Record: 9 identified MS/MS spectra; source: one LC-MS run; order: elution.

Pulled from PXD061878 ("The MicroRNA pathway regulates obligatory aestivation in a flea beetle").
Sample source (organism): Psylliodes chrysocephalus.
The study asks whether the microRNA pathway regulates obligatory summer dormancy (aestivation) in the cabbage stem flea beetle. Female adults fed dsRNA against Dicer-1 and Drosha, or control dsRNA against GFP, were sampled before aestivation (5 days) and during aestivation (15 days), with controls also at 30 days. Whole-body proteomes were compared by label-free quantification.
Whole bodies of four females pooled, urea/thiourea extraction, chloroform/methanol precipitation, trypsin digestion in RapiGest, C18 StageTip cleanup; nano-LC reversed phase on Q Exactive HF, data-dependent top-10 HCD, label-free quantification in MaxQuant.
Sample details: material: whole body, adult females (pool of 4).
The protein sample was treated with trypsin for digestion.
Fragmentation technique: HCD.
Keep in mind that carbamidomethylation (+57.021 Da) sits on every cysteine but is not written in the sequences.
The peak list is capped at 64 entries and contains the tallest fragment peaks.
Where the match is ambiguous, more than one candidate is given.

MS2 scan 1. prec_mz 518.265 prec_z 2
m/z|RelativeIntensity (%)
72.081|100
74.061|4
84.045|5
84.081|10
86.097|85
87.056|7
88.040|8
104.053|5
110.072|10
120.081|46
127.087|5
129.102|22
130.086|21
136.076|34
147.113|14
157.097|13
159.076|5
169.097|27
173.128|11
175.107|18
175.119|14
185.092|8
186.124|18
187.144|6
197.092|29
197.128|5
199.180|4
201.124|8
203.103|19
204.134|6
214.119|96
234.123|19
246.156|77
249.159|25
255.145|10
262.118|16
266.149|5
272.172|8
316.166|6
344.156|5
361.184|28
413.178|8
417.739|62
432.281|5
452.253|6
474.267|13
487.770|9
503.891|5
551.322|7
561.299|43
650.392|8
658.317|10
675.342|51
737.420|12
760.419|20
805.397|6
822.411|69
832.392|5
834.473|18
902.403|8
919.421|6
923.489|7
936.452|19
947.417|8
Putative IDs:
1. VNFNSLDAR | almost certain
Residues the ladder does not order: none
Assignments: 72.081 = immonium V | 86.097 = immonium L/I | 87.056 = immonium N | 88.040 = immonium D | 120.081 = immonium F | 173.128 = internal SL-CO | 175.119 = y1 | 186.124 = a2 | 197.092 = b2-NH3 | 201.124 = internal SL | 214.119 = b2 | 234.123 = internal NF-CO | 246.156 = y2 | 262.118 = internal NF | 361.184 = b3 | 474.267 = y4 | 561.299 = y5 | 658.317 = b6-NH3 | 675.342 = b6 | 822.411 = y7 | 919.421 = y8-NH3 | 936.452 = y8

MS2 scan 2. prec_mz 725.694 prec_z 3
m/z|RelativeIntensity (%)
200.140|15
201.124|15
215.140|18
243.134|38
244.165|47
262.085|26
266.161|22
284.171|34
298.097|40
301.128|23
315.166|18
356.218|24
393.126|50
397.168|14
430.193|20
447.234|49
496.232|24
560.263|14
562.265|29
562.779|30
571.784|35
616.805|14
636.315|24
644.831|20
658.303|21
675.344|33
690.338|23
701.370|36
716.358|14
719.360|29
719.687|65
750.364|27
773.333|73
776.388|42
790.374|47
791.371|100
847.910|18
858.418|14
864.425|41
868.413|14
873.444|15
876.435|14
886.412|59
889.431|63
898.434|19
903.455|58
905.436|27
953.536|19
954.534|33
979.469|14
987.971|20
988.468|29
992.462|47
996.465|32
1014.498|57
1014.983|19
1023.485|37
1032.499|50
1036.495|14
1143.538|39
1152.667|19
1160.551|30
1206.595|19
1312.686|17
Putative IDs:
1. KADDLDDLKQELDIDYHK at M+1 | almost certain
Residues the ladder does not order: L5-D6, H17-K18
Assignments: 200.140 = b2 | 215.140 = internal EL-CO | 243.134 = internal EL | 266.161 = y2-H2O | 284.171 = y2 | 301.128 = internal YH | 315.166 = b3 | 430.193 = b4 | 447.234 = y3 | 562.265 = y4 | 562.779 = b10-H2O(2+) | 571.784 = b10(2+) | 636.315 = b11(2+) | 644.831 = y10(2+) | 658.303 = b6 | 675.344 = y5 | 701.370 = y11(2+) | 719.360 = prec-H2O(3+) | 719.687 = prec-NH3(3+) | 750.364 = b13(2+) | 773.333 = b7 | 790.374 = y6 | 791.371 = y6 M+1 | 858.418 = a8 | 864.425 = b15(2+) | 868.413 = b8-H2O | 886.412 = b8 | 903.455 = y7 | 979.469 = y16-NH3(2+) | 987.971 = y16(2+) | 988.468 = y16(2+) M+1 | 1014.498 = b9 | 1014.983 = y17-NH3(2+) | 1023.485 = y17(2+) | 1032.499 = y8 | 1143.538 = y9-NH3 | 1160.551 = y9

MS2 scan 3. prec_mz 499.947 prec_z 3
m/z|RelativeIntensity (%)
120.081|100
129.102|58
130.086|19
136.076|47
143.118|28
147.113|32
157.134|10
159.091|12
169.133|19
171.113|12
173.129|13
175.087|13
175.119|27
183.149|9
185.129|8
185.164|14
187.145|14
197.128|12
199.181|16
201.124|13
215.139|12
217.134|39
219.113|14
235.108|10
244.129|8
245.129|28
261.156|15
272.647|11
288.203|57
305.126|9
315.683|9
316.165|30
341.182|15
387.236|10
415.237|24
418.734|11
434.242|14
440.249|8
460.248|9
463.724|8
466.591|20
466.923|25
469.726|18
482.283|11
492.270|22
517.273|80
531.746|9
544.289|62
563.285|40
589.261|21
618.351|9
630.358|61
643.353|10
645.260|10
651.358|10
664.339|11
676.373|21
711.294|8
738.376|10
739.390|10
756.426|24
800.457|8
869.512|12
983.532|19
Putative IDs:
1. VPFAVPDKVPWNK at M+1 | almost certain
Residues the ladder does not order: F3-A4, P6-K8, P10-W11
Assignments: 120.081 = immonium F | 129.102 = y1-H2O | 130.086 = y1-NH3 | 147.113 = y1 | 159.091 = immonium W | 169.133 = a2 | 197.128 = b2 | 244.129 = y2-NH3 | 261.156 = y2 | 272.647 = y4(2+) | 316.165 = internal PFA | 341.182 = internal PDK | 415.237 = b4 | 418.734 = b8-H2O(2+) | 434.242 = y11(3+) | 440.249 = internal VPDK | 466.591 = y12(3+) | 466.923 = y12(3+) M+1 | 492.270 = y8(2+) | 544.289 = y4 | 643.353 = y5 | 983.532 = y8

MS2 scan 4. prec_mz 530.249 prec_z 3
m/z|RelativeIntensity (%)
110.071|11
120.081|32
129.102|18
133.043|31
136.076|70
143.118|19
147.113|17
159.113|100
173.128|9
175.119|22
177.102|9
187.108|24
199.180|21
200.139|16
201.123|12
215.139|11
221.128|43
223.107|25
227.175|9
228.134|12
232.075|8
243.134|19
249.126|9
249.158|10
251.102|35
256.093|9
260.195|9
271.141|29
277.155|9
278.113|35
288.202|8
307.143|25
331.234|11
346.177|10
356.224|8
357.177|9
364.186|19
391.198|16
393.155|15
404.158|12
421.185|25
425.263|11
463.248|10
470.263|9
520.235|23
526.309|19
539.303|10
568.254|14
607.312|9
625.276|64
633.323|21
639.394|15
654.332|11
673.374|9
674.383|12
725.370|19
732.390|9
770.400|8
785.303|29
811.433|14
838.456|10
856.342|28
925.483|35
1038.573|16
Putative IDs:
1. YNIELVACGFNCK at M+1 | almost certain
Residues the ladder does not order: Y1-N2
Assignments: 120.081 = immonium F | 129.102 = y1-H2O | 133.043 = immonium C(cam) | 136.076 = immonium Y | 147.113 = y1 | 278.113 = b2 | 307.143 = y2 | 357.177 = internal NIE | 391.198 = b3 | 393.155 = y6(2+) | 404.158 = y3-NH3 | 421.185 = y3 | 470.263 = internal NIEL | 520.235 = b4 | 568.254 = y4 | 625.276 = y5 | 633.323 = b5 | 732.390 = b6 | 785.303 = y6 | 856.342 = y7

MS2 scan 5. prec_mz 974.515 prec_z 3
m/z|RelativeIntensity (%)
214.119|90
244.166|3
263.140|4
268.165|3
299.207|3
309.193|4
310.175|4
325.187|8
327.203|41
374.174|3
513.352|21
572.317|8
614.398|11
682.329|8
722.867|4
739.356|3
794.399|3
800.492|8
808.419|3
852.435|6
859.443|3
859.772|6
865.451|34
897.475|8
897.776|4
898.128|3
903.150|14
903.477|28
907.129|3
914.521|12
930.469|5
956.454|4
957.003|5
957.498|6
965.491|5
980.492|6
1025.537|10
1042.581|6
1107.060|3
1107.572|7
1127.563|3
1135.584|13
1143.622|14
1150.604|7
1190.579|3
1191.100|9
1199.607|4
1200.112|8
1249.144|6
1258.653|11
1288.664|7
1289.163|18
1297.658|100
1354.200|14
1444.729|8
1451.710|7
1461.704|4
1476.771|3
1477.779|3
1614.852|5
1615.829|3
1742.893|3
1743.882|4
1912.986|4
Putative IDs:
1. NVLPVQGYHGIQGLWDTQNWTPLKR at M+1 | almost certain
Residues the ladder does not order: N1-V2, G10-I11, G13-L14, P22-R25
Assignments: 214.119 = b2 | 299.207 = a3 | 309.193 = b3-H2O | 310.175 = b3-NH3 | 325.187 = internal PVQ | 327.203 = b3 | 513.352 = y4 | 572.317 = y9(2+) | 614.398 = y5 | 682.329 = internal PVQGYH | 722.867 = y11(2+) | 800.492 = y6 | 865.451 = y22(3+) | 914.521 = y7 | 957.003 = y16(2+) | 957.498 = y16(2+) M+1 | 1025.537 = y17(2+) | 1042.581 = y8 | 1107.060 = y18(2+) | 1135.584 = y19(2+) | 1143.622 = y9 | 1190.579 = y20-H2O(2+) | 1191.100 = y20-NH3(2+) | 1199.607 = y20(2+) | 1200.112 = y20(2+) M+1 | 1249.144 = y21(2+) | 1258.653 = y10 | 1288.664 = b12-H2O | 1289.163 = y22-NH3(2+) | 1297.658 = y22(2+) | 1354.200 = y23(2+) | 1444.729 = y11 | 1476.771 = b14 | 1477.779 = b14 M+1 | 1614.852 = y13 | 1742.893 = y14 | 1743.882 = y14 M+1 | 1912.986 = y16

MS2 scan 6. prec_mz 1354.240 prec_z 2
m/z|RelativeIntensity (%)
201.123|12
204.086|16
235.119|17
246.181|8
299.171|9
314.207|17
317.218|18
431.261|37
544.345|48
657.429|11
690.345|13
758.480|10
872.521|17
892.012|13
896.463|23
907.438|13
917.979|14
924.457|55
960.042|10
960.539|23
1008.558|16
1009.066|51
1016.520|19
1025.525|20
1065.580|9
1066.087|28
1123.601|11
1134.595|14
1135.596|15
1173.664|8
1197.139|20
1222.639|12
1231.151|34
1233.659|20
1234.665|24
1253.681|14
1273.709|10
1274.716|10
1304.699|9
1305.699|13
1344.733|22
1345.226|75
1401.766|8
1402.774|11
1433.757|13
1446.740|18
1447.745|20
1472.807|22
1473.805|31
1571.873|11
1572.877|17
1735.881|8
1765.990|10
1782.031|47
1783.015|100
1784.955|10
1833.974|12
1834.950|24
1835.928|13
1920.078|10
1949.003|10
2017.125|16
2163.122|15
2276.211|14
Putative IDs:
1. SIIFDNPHPIVAQ[Deamidated]TSNVNTILNAVK at M+1 | highly likely
Residues the ladder does not order: S1-I2, P9-I10, T14-N16, V24-K25
Assignments: 201.123 = b2 | 235.119 = internal PH | 246.181 = y2 | 314.207 = b3 | 317.218 = y3 | 431.261 = y4 | 544.345 = y5 | 657.429 = y6 | 690.345 = b6 | 758.480 = y7 | 872.521 = y8 | 892.012 = y17(2+) | 907.438 = b8-NH3 | 917.979 = b17(2+) | 924.457 = b8 | 960.539 = y18(2+) | 1009.066 = y19(2+) | 1016.520 = b19-H2O(2+) | 1025.525 = b19(2+) | 1066.087 = y20(2+) | 1123.601 = y21(2+) | 1134.595 = b10 | 1135.596 = b10 M+1 | 1197.139 = y22(2+) | 1222.639 = b23-NH3(2+) | 1231.151 = b23(2+) | 1233.659 = b11 | 1234.665 = b11 M+1 | 1253.681 = y23(2+) | 1273.709 = y12 | 1274.716 = y12 M+1 | 1304.699 = b12 | 1305.699 = b12 M+1 | 1344.733 = prec-H2O(2+) | 1345.226 = prec-NH3(2+) | 1402.774 = y13 | 1433.757 = b13 | 1473.805 = y14 | 1572.877 = y15 | 1735.881 = b16 | 1765.990 = y17-NH3 | 1783.015 = y17 | 1834.950 = b17 | 1920.078 = y18 | 1949.003 = b18 | 2017.125 = y19 | 2163.122 = b20 | 2276.211 = b21

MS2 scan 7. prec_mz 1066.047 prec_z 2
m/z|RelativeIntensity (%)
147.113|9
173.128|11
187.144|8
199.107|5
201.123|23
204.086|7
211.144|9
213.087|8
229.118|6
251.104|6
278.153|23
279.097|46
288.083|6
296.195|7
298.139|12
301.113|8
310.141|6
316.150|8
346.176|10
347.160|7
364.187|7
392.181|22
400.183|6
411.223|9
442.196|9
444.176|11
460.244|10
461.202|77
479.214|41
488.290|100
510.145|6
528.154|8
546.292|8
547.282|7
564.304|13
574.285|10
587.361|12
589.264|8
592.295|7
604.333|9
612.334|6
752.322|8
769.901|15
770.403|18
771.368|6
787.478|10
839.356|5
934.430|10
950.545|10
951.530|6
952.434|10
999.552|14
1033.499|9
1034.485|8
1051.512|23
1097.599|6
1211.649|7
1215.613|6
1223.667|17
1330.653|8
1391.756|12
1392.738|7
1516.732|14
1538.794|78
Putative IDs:
1. YDISLPTENFYSLVPIMK at M+1 | almost certain
Residues the ladder does not order: Y1-D2, P6-E8, S12-L13, P15-I16
Assignments: 147.113 = y1 | 173.128 = internal IS-CO | 199.107 = internal PT | 201.123 = internal IS | 211.144 = internal LP | 229.118 = internal DI | 251.104 = a2 | 278.153 = y2 | 279.097 = b2 | 298.139 = internal DIS-H2O | 316.150 = internal DIS | 364.187 = a3 | 392.181 = b3 | 442.196 = internal PTEN | 461.202 = b4-H2O | 479.214 = b4 | 488.290 = y4 | 564.304 = a5 | 574.285 = b5-H2O | 587.361 = y5 | 589.264 = internal PTENF | 592.295 = b5 | 752.322 = internal PTENFY | 769.901 = y13(2+) | 770.403 = y13(2+) M+1 | 787.478 = y7 | 950.545 = y8 | 1097.599 = y9 | 1211.649 = y10 | 1538.794 = y13

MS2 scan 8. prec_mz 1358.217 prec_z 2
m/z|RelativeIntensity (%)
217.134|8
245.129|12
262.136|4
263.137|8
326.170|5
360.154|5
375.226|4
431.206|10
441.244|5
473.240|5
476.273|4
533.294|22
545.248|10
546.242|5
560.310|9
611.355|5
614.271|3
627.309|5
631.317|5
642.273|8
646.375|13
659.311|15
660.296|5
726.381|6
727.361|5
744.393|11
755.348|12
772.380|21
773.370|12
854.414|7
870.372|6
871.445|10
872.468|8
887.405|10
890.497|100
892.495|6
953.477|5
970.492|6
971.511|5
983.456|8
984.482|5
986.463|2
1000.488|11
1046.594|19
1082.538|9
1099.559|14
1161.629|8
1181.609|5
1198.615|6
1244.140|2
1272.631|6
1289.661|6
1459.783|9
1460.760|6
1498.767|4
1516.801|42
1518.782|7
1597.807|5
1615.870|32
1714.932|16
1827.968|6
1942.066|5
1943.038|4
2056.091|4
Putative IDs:
1. LDPFWNNLVVGGLQDGVPFLGTIDK at M+1 | almost certain
Residues the ladder does not order: L1-P3, G12-L13, G16-V17, P18-F19, D24-K25
Assignments: 217.134 = internal PF-CO | 245.129 = internal PF | 262.136 = y2 | 326.170 = b3 | 360.154 = internal DPF | 375.226 = y3 | 431.206 = internal PFW | 441.244 = internal NNLV | 473.240 = b4 | 476.273 = y4 | 533.294 = y5 | 545.248 = internal PFWN | 646.375 = y6 | 659.311 = b5 | 755.348 = b6-H2O | 772.380 = internal PFWNNL | 773.370 = b6 | 870.372 = b7-NH3 | 887.405 = b7 | 890.497 = y8 | 983.456 = b8-NH3 | 1000.488 = b8 | 1046.594 = y10 | 1082.538 = b9-NH3 | 1099.559 = b9 | 1161.629 = y11 | 1181.609 = b10-NH3 | 1198.615 = b10 | 1272.631 = y12-NH3 | 1289.661 = y12 | 1459.783 = y14 | 1498.767 = y15-H2O | 1516.801 = y15 | 1615.870 = y16 | 1714.932 = y17 | 1942.066 = y19 | 2056.091 = y20

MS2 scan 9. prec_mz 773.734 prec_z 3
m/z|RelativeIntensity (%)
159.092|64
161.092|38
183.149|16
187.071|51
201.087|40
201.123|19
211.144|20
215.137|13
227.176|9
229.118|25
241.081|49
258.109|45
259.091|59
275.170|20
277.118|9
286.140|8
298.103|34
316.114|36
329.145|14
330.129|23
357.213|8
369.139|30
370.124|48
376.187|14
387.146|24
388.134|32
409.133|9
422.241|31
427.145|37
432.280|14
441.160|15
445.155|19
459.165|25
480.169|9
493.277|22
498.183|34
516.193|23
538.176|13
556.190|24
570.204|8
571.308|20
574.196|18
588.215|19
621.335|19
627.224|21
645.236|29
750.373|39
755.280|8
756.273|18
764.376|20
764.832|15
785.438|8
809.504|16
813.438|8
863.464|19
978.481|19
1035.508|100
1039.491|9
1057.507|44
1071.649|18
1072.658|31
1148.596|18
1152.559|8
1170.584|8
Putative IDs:
1. LSVGLEDVEDLIGDLEQAFQK at M+1 | almost certain
Residues the ladder does not order: L1-S2, V3-G4, L5-V8, E9-D10, Q20-K21
Assignments: 201.123 = b2 | 275.170 = y2 | 286.140 = internal IGD | 329.145 = internal EQA | 357.213 = b4 | 422.241 = y3 | 493.277 = y4 | 621.335 = y5 | 750.373 = y6 | 785.438 = a8 | 813.438 = b8 | 863.464 = y7 | 978.481 = y8 | 1035.508 = y9 | 1039.491 = b10-H2O | 1057.507 = b10 | 1148.596 = y10 | 1152.559 = b11-H2O | 1170.584 = b11